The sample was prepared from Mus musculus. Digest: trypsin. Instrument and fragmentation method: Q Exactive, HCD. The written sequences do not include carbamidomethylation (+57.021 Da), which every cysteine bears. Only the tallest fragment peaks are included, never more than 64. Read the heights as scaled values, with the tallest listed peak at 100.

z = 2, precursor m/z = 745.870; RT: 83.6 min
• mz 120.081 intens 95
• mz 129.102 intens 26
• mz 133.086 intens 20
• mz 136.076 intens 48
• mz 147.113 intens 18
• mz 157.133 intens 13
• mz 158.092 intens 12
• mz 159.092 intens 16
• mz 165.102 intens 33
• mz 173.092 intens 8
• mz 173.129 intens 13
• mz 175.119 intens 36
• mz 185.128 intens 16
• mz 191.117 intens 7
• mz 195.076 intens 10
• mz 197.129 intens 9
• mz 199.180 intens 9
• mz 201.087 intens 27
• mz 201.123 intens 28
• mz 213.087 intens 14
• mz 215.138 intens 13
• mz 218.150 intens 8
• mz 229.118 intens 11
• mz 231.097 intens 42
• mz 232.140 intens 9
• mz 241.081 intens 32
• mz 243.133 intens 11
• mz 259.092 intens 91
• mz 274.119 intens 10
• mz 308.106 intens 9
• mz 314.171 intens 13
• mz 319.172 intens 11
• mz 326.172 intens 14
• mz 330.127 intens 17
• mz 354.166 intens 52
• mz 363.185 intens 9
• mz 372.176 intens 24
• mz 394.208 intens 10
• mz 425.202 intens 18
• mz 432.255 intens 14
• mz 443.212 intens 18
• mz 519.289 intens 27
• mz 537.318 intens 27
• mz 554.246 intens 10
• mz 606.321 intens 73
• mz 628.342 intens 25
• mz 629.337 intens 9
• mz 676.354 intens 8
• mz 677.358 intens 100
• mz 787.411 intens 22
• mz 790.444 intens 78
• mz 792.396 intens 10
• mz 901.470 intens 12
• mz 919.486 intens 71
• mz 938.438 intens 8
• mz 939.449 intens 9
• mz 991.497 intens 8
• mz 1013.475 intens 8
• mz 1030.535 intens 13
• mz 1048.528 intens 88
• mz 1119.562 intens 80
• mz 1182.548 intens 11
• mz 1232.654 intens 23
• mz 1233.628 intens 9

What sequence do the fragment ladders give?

Precursor m/z 745.870, charge 2+, neutral mass 1489.725 Da.

y ions, from the C-terminus, starting at water plus a proton (19.018):
y1 175.119: +156.101 = R
y2 232.140: +57.021 = G
y3 319.172: +87.032 = S
y4 432.255: +113.083 = L/I
y5 519.289: +87.034 = S
y6 606.321: +87.032 = S
y7 677.358: +71.037 = A
y8 790.444: +113.086 = L/I
y9 919.486: +129.042 = E
y10 1048.528: +129.042 = E
y11 1119.562: +71.034 = A
y12 1232.654: +113.092 = L/I
Step from the last y ion to MH+: 258.08 = tentatively E + E

b ladder, starting at 1.007 for a proton, read from the N-terminus:
b2 259.092: +258.085 = tentatively E + E
b3 372.176: +113.084 = L/I
b4 443.212: +71.036 = A

Reading, N- to C-terminus: [258.085]LAEELASSLSGR (unresolved stretches are given as masses). L is written for L/I.

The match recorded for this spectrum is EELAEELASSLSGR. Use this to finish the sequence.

258.085: EE, 258.085 by calculation
The whole peptide comes to 1489.726 Da, against 1489.725 measured.

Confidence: 99%
Interpreted peaks: 175.12 is y(1), 232.14 is y(2), 319.17 is y(3), 432.26 is y(4), 519.29 is y(5), 606.32 is y(6), 677.36 is y(7), 790.44 is y(8), 919.49 is y(9), 1048.53 is y(10), 1119.56 is y(11), 1232.65 is y(12), 259.09 is b(2), 372.18 is b(3), 443.21 is b(4), 158.09 is y(1)-NH3, 901.47 is y(9)-H2O, 241.08 is b(2)-H2O, 354.17 is b(3)-H2O, 425.20 is b(4)-H2O, 554.25 is b(5)-H2O, 231.10 is a(2), 157.13 is int. LA-CO, 173.09 is int. AE-CO, 173.13 is int. SL-CO, 185.13 is int. LA, 201.09 is int. AE, 201.12 is int. SL, 215.14 is int. EL-CO, 243.13 is int. EL, 314.17 is int. ELA, 330.13 is int. AEE